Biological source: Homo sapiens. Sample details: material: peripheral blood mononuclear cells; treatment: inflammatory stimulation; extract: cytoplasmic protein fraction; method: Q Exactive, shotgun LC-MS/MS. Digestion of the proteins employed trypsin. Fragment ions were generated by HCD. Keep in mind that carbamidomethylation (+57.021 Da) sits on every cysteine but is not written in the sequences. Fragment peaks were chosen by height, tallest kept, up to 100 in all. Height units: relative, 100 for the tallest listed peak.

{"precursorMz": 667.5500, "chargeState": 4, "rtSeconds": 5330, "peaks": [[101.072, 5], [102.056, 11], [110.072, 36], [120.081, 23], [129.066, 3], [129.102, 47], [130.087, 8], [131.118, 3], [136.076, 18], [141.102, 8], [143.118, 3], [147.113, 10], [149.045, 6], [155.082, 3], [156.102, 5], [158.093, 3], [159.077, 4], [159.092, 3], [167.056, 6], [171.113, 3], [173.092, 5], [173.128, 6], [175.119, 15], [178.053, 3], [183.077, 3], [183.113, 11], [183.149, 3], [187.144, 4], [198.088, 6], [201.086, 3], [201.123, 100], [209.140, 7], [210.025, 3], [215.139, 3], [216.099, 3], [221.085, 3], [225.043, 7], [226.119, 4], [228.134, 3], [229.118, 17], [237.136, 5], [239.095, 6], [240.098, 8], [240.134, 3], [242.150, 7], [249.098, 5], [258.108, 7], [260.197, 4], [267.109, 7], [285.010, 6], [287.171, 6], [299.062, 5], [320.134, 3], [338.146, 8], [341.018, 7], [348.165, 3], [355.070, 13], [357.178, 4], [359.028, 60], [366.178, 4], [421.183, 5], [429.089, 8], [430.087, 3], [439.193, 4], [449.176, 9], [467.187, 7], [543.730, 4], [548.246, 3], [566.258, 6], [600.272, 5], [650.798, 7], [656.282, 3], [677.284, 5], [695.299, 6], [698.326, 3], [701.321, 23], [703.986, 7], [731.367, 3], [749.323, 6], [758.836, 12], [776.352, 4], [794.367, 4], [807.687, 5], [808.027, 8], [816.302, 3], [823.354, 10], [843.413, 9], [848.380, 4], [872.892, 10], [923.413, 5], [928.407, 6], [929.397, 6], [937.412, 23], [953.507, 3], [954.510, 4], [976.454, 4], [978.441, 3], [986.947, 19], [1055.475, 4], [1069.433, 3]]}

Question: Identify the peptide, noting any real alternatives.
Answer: DLEAEHVEVEDTTLNRCSCSFR
How sure: confident

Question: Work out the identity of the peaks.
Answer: 102.056 = immonium E | 110.072 = immonium H | 120.081 = immonium F | 158.093 = y1-NH3 | 173.092 = int. EA-CO | 175.119 = y1 | 183.077 = int. EA-H2O | 187.144 = int. TL-CO | 201.086 = int. EA | 201.123 = a2 | 209.140 = int. HV-CO | 215.139 = int. TL | 228.134 = int. LN | 229.118 = b2 | 237.136 = int. HV | 249.098 = int. EH-H2O | 267.109 = int. EH | 320.134 = y5-NH3^2 | 338.146 = int. AEH | 348.165 = int. EHV-H2O | 366.178 = int. EHV | 467.187 = int. EAEH | 543.730 = y8^2 | 600.272 = y9^2 | 650.798 = y10^2 | 656.282 = y5 | 677.284 = b6-H2O | 695.299 = b6 | 701.321 = y11^2 | 703.986 = y17^3 | 758.836 = y12^2 | 776.352 = b7-H2O | 794.367 = b7 | 823.354 = y13^2 | 872.892 = y14^2 | 923.413 = b8 | 928.407 = y15-H2O^2 | 937.412 = y15^2 | 978.441 = y16-NH3^2 | 986.947 = y16^2 | 1055.475 = y17^2 | 1069.433 = y8-NH3

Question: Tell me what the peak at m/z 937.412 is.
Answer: m/z 937.412 represents y15^2, namely the last 15 residues (EVEDTTLNRCSCSFR), charge 2+.

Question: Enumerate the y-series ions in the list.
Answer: y1, y5, y8, y9, y10, y11, y12, y13, y14, y15, y16 and y17.

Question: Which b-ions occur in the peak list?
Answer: b2, b6, b7 and b8.